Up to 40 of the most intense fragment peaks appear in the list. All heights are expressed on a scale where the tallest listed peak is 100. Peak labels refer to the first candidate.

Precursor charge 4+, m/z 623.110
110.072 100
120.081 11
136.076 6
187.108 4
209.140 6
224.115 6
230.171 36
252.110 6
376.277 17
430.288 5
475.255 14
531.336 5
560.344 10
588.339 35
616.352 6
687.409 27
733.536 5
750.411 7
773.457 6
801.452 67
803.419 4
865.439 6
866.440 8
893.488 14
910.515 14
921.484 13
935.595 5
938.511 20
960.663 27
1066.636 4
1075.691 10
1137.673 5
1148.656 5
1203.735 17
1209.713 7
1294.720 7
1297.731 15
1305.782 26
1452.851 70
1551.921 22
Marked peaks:
- 376.277: y1
- 733.536: y2
- 960.663: y4
- 1075.691: y5
- 1305.782: y7
- 1452.851: y8
- 1551.921: y9
- 475.255: b3
- 588.339: b4
- 687.409: b5
- 801.452: b6
- 938.511: b7
- 921.484: b7-NH3
- 560.344: a4
- 773.457: a6
- 910.515: a7
- 224.115: internal-NH-CO
- 252.110: internal-NH
- 110.072: imm H
- 120.081: imm F
- 230.171: cleaved tag
Match: [TMT6plex]-GMGLVNHVFTEDNLK[TMT6plex]K[TMT6plex] - near certain
Molecular formula: C103[13C]12H188N25[15N]3O30S | Calculated mass: 2488.4081 Da | Cleavages seen: 11 of 15 | From protein: Amidophosphoribosyltransferase (PPAT, Q06203) | Residues: 66-81 | Observed mass: 2488.411 Da

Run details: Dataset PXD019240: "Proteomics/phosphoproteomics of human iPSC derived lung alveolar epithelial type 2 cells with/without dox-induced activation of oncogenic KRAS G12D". The sample was taken from Homo sapiens. Conditions of this sample: strain: iPSC line with NKX2-1 GFP and SFTPC tdTomato reporters; material: iPSC-derived alveolar epithelial type 2 cells; genotype: doxycycline-inducible KRAS G12D in AAVS1; extract: whole proteome; tmt mix: doxycycline vs vehicle. Digestion: trypsin. Data were collected on Q Exactive HF-X. Peaks come from MaxQuant's processed lists, in which most multiply charged fragments are given as 1+.